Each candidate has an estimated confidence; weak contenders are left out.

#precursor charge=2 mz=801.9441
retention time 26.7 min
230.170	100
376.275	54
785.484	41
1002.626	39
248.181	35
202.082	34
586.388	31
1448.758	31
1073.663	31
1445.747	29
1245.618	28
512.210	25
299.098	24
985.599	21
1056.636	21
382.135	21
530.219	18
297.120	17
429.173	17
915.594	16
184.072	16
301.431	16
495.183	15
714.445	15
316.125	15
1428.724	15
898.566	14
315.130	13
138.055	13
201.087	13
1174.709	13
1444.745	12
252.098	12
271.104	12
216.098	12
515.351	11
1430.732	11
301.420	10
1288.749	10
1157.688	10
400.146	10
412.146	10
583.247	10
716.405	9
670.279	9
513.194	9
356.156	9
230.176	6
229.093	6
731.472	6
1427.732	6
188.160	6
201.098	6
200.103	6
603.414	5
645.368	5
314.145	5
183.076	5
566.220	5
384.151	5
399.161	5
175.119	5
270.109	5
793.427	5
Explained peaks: 376.275 y1; 603.414 y3; 731.472 y4; 915.594 y6; 1002.626 y7; 1073.663 y8; 1174.709 y9; 1288.749 y10; 201.087 b2; 315.130 b3; 429.173 b4; 530.219 b5; 515.351 y2-NH3; 586.388 y3-NH3; 714.445 y4-NH3; 785.484 y5-NH3; 898.566 y6-NH3; 985.599 y7-NH3; 1056.636 y8-NH3; 1157.688 y9-NH3; 183.076 b2-H2O; 297.120 b3-H2O; 412.146 b4-NH3; 512.210 b5-H2O; 513.194 b5-NH3; 583.247 b6-H2O; 670.279 b7-H2O; 793.427 parent-NH3 2+; 184.072 int. SN-H2O; 200.103 int. AQ; 201.098 int. NN-CO; 202.082 int. SN; 216.098 int. NT; 229.093 int. NN; 316.125 int. SNN; 230.170 tag ion
Ranking:
  [Acetyl]-ASNNTASIAQARK[TMT6plex] (very high, 99%)
Elemental formula: C63[13C]4H116N21[15N]O23; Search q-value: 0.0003; Protein match: Guanine nucleotide-binding protein G(I)/G(S)/G(O) subunit gamma-2 (Gng2, P63213); Position in protein: 2-14; Organism: Mus musculus

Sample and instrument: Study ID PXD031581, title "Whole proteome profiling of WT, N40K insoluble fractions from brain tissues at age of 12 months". Sample source (organism): Mus musculus. Sample conditions: run type: fraction series; material: hippocampus; time: 12 months of age; extract: RIPA-insoluble fraction (8 M urea, 2% SDS); tmt mix: wild type and N40K transgenic; fraction: 29. Proteolysis was carried out with trypsin. Measured on Q Exactive HF (HCD).